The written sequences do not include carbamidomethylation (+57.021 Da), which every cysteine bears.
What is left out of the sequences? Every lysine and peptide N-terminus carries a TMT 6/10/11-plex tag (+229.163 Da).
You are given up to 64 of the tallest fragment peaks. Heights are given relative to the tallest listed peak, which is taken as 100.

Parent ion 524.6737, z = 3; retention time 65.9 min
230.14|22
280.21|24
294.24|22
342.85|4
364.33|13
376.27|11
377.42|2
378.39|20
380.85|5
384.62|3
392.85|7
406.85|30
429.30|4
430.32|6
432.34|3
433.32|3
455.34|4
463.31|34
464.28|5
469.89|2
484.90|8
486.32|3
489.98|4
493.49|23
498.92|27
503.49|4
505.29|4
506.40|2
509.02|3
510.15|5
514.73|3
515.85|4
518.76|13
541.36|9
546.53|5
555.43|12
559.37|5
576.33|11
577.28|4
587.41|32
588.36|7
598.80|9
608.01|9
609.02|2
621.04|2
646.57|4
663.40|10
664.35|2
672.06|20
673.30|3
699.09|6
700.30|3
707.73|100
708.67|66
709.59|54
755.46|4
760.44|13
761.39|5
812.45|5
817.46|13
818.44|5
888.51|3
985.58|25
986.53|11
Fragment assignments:
376.27 y1 +K
463.31 y2 +S
576.33 y3 +I
663.40 y4 +S
760.44 y5 +P
380.85 y5++
817.46 y6 +G
888.51 y7 +A
985.58 y8 +P
493.49 y8++
587.41 b1 +K
294.24 b1++
755.46 b3 +PA
378.39 b3++
812.45 b4 +G
406.85 b4++
455.34 b5++ +P
498.92 b6++ +S
555.43 b7++ +I
598.80 b8++ +S
518.76 precursor-H2O+++
377.42 y1 isotope
464.28 y2 isotope
577.28 y3 isotope
588.36 b1 isotope
664.35 y4 isotope
761.39 y5 isotope
818.44 y6 isotope
986.53 y8 isotope
Peptide call: KPAGPSISK (90%)
Modifications: only the fixed ones | Formula: C63[13C]12H129N14[15N]3O18 | Theoretical neutral mass: 1571.0015 Da | Explained intensity: 46% | Residues whose order the peaks leave open: none

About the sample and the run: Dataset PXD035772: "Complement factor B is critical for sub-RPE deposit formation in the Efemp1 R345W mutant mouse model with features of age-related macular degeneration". Source organism: Mus musculus. Enzyme: trypsin. Fragmentation was carried out by CID, with Orbitrap Fusion Lumos as the instrument. Low-resolution MS/MS; allow 0.5 m/z on fragment masses.